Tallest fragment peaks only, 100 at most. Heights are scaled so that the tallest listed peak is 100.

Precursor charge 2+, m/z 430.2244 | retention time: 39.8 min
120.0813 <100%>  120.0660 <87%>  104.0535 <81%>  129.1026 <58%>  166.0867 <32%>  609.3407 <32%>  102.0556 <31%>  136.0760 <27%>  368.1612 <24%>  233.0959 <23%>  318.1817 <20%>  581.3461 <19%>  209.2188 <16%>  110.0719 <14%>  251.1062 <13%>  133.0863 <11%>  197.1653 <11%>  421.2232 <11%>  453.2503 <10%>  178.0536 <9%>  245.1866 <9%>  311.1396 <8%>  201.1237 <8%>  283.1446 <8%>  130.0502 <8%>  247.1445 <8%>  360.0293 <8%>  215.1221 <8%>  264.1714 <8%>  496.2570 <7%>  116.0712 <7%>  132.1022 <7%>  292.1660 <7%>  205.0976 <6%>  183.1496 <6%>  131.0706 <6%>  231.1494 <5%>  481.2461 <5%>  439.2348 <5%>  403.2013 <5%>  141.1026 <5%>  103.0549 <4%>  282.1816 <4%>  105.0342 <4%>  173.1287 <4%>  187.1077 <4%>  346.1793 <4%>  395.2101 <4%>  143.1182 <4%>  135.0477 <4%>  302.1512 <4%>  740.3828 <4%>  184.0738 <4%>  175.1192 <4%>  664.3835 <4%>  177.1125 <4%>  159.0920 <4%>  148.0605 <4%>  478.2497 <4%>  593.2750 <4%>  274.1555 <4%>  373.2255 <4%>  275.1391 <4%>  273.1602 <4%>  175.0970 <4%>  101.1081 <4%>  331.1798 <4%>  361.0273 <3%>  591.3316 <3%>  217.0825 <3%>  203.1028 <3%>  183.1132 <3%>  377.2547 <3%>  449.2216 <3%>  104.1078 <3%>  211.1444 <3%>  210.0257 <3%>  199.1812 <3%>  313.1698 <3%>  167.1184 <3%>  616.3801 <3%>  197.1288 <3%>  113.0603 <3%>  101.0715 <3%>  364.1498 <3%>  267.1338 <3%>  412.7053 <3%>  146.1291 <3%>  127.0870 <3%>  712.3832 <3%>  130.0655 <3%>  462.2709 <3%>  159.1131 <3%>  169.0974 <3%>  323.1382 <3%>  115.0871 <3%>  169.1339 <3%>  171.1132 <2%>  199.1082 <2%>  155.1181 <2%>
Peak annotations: a1 = 101.1081 | y1-H2O = 102.0556 | immonium M = 104.0535 | y1 = 120.0660 | immonium F = 120.0813 | immonium Y = 136.0760 | GL-CO internal = 143.1182 | GL internal = 171.1132 | FG internal = 205.0976 | y2-H2O = 233.0959 | y2 = 251.1062 | a2 = 264.1714 | b2-H2O = 274.1555 | b2-NH3 = 275.1391 | YF-CO internal = 283.1446 | b2 = 292.1660 | GLM internal = 302.1512 | YF internal = 311.1396 | FGL internal = 318.1817 | y3-H2O = 346.1793 | YFG internal = 368.1612 | y4-H2O = 403.2013 | b3 = 439.2348 | FGLM internal = 449.2216 | b4-H2O = 478.2497 | YFGL internal = 481.2461 | b4 = 496.2570 | a5 = 581.3461 | b5-H2O = 591.3316 | b5 = 609.3407 | a6 = 712.3832 | b6 = 740.3828
Candidate peptides: {"KYFGLMT": "99%"}
PTMs: none; Calculated monoisotopic mass: 858.4310 Da; Precursor mass error: +3.8 ppm; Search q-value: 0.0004

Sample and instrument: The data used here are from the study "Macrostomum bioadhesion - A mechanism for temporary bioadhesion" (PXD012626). Sample organism: Macrostomum lignano. The study identifies the proteins behind temporary adhesion in the flatworm Macrostomum lignano. Adhesive footprints from intact and tail-amputated worms, deglycosylated tail tissue, and lectin PNA pull-downs with blocked-lectin controls were analysed by LC-MS/MS after digestion with different proteases. Experimental condition: strain: DV1; material: tail tissue; extract: deglycosylated. Cleaved with Lys-N. The mass spectrometer used was Q Exactive, with HCD as the fragmentation method.